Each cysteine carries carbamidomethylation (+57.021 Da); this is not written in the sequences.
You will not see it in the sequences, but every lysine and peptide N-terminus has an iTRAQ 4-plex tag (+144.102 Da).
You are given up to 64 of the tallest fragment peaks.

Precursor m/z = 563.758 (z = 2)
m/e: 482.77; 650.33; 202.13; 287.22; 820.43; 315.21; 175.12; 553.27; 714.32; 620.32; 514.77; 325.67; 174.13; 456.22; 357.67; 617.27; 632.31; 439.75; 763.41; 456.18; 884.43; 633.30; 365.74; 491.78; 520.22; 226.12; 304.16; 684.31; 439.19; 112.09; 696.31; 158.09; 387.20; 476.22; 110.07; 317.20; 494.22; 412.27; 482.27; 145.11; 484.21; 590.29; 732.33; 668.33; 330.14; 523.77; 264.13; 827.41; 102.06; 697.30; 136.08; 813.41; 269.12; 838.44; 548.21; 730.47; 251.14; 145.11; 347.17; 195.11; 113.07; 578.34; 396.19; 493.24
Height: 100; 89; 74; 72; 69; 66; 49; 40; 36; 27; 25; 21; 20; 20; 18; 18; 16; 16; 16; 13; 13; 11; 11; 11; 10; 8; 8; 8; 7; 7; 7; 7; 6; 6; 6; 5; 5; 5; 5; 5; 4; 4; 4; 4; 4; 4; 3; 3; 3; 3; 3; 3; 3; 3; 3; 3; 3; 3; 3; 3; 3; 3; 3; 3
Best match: GLPPS[Phospho]M[Oxidation]ER
Match probability: 99%
Mods: phosphorylation on S5 and oxidation on M6
Molecular formula: C41[13C]3H76N12[15N]O17PS
Monoisotopic mass: 1125.5011 Da
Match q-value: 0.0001
Observed mass: 1125.501 Da
Residues the ladder does not order: P4-M6
Matched peaks:
y1 +R: 175.12
y2 +E: 304.16
b1 +G: 202.13
b2 +L: 315.21
b3 +P: 412.27
y1-NH3: 158.09
y3-CH4SO: 387.20
y4-H3PO4: 520.22
y5-H3PO4: 617.27
y6-H3PO4: 714.32
y6-H3PO4++: 357.67
y7-H3PO4: 827.41
b5-H3PO4: 578.34
a1: 174.13
a2: 287.22
p-H3PO4++: 514.77
internal PP: 195.11
immonium E: 102.06
immonium R-NH3: 112.09

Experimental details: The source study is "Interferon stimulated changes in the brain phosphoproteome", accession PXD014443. The sample material stems from Mus musculus. The study asks how type I interferon (IFN-α) changes protein phosphorylation in the brain. Primary mouse microglia and astrocytes were treated with IFN-α for 0, 5, 15 and 30 min, and cerebella of transgenic GIFN39 mice with brain-targeted IFN-α production were compared with wild-type mice. Conditions were multiplexed with isobaric labels, and peptides were split into phospho-enriched and non-phosphorylated populations with HILIC fractionation. Protein digestion was performed with trypsin. What were the spectra measured on? Q Exactive.